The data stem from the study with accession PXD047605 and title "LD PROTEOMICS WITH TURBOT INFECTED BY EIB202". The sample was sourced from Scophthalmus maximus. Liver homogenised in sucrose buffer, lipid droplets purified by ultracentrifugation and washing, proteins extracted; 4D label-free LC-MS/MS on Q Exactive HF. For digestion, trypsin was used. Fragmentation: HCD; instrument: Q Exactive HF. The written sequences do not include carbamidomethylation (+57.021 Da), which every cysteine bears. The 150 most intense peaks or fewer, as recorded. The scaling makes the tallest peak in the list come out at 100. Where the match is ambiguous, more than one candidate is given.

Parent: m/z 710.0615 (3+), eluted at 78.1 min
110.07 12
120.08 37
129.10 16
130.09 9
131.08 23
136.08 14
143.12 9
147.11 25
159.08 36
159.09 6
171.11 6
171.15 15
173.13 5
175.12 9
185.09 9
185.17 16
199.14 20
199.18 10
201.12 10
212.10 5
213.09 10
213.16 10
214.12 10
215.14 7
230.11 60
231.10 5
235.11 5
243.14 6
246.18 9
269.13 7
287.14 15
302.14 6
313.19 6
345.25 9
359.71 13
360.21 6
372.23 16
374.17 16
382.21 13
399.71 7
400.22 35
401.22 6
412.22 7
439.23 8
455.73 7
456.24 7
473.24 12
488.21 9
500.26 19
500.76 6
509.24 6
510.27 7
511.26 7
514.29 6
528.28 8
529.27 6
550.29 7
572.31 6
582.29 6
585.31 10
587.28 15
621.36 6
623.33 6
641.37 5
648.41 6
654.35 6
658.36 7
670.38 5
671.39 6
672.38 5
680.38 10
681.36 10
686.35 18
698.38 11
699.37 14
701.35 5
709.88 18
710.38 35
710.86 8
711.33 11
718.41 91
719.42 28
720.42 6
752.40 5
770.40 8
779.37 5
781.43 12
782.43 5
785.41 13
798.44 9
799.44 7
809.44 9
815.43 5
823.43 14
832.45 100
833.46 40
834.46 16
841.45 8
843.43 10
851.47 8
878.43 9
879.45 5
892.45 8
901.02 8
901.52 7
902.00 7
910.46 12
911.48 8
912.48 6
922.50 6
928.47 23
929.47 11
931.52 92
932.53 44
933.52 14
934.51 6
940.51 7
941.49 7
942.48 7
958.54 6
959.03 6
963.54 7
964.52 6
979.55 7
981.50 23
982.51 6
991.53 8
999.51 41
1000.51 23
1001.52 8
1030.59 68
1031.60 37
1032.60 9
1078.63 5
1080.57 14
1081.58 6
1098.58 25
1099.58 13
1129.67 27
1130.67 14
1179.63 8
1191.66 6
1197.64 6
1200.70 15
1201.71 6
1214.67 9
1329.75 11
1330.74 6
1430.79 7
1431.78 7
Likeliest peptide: SAAGLGAGLTEAVVVNPFEVVK
Confidence: very strong
PTMs: none; Share of listed intensity explained: 67%; Bond coverage: 18 of 21; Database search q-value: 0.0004; Precursor neutral mass: 2127.163 Da
Ions assigned: {"147.11": "y1+", "246.18": "y2+", "345.25": "y3+", "173.13": "y3++", "621.36": "y5+", "718.41": "y6+", "359.71": "y6++", "832.45": "y7+", "931.52": "y8+", "1030.59": "y9+", "1129.67": "y10+", "1200.70": "y11+", "1329.75": "y12+", "1430.79": "y13+", "159.08": "b2+", "230.11": "b3+", "287.14": "b4+", "400.22": "b5+", "528.28": "b7+", "585.31": "b8+", "698.38": "b9+", "928.47": "b11+", "999.51": "b12+", "1098.58": "b13+", "1197.64": "b14+", "129.10": "y1-H2O+", "130.09": "y1-NH3+", "815.43": "y7-NH3+", "212.10": "b3-H2O+", "269.13": "b4-H2O+", "382.21": "b5-H2O+", "439.23": "b6-H2O+", "510.27": "b7-H2O+", "680.38": "b9-H2O+", "910.46": "b11-H2O+", "981.50": "b12-H2O+", "1080.57": "b13-H2O+", "1179.63": "b14-H2O+", "131.08": "a2+", "372.23": "a5+", "143.12": "internal-GL-CO", "171.11": "internal-GL", "171.15": "internal-VV-CO", "199.14": "internal-VV", "213.09": "internal-TE-H2O", "214.12": "internal-VN", "215.14": "internal-LT", "231.10": "internal-TE", "302.14": "internal-TEA", "313.19": "internal-VVN", "374.17": "internal-PFE", "473.24": "internal-PFEV", "488.21": "internal-NPFE", "120.08": "F immonium", "360.21": "y6++ isotope", "401.22": "b5+ isotope", "719.42": "y6+ isotope", "833.46": "y7+ isotope", "834.46": "y7+ 2nd isotope", "929.47": "b11+ isotope", "932.53": "y8+ isotope", "933.52": "y8+ 2nd isotope", "982.51": "b12-H2O+ isotope", "1000.51": "b12+ isotope", "1001.52": "b12+ 2nd isotope", "1031.60": "y9+ isotope", "1032.60": "y9+ 2nd isotope", "1081.58": "b13-H2O+ isotope", "1099.58": "b13+ isotope", "1130.67": "y10+ isotope", "1201.71": "y11+ isotope"}